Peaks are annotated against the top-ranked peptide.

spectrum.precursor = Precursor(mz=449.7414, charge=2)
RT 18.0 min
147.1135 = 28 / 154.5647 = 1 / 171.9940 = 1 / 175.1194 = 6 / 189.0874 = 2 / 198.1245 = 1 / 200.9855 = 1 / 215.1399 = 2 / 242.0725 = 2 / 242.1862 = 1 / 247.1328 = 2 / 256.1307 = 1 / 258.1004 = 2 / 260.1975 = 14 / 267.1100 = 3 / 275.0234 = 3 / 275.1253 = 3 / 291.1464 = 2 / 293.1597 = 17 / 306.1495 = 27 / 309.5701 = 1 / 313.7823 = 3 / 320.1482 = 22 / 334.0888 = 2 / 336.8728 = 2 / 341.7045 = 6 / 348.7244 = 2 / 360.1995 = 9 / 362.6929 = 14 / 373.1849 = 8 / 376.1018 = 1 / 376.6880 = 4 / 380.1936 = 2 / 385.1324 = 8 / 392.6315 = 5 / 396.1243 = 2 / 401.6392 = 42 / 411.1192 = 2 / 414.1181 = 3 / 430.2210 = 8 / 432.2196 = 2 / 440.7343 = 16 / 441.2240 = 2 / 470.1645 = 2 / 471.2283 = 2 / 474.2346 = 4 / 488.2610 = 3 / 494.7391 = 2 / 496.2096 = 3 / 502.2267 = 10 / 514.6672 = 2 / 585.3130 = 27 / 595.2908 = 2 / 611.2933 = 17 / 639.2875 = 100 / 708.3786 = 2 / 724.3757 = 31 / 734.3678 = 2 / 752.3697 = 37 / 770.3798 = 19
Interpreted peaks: [(147.1135, "y1 +K"), (260.1975, "y2 +I"), (341.7045, "y5(2+) +REH"), (373.1849, "b3 +SER"), (502.2267, "b4 +E"), (639.2875, "b5 +H"), (320.1482, "b5(2+)"), (752.3697, "b6 +I"), (376.6880, "b6(2+)"), (242.1862, "y2-H2O"), (734.3678, "b6-H2O"), (189.0874, "a2"), (474.2346, "a4"), (611.2933, "a5"), (724.3757, "a6"), (440.7343, "p-H2O(2+)"), (441.2240, "p-NH3(2+)"), (267.1100, "EH internal"), (380.1936, "EHI internal")]
Top hit: SEREHIK
Conf.: fairly confident
Elemental formula: C37H63N13O13 | Mass error: +1.6 ppm | Explained intensity: 56% | Measured neutral mass: 897.468 Da | Order not fixed by the main ion series: S1-E2

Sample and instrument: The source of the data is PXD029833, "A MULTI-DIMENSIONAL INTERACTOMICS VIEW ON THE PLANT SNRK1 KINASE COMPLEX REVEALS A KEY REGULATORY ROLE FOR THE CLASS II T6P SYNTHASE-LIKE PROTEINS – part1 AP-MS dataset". Organism(s): Arabidopsis thaliana. Proteins were proteolysed with trypsin.